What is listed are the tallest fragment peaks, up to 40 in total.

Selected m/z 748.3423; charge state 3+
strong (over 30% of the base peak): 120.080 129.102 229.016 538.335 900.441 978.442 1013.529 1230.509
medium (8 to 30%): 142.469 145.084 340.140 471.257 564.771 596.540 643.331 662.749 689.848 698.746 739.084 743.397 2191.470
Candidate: KDQVTAQEIFQDNHEDGPTA - 0.90
Modified residues: none
Monoisotopic mass: 2242.0138 Da
Precursor mass error: -3.9 ppm
Intensity explained: 43%
Bond coverage: 4 of 19
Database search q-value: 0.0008
Ions assigned:
y11	1230.509
b4	471.257
b8	900.441
b9 +I	1013.529
b17^2+	978.442
Imm-F	120.080

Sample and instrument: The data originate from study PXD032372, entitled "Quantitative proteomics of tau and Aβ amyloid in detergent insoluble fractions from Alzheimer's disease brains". Material from Homo sapiens was analysed. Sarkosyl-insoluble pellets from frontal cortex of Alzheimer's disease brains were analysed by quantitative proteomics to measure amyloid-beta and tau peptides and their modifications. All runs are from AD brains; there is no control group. Recorded for this sample: material: frontal cortex; clinical group: Alzheimer's disease. Digestion was done with Lys-N. MS2 spectra: HCD, acquired on Orbitrap Eclipse.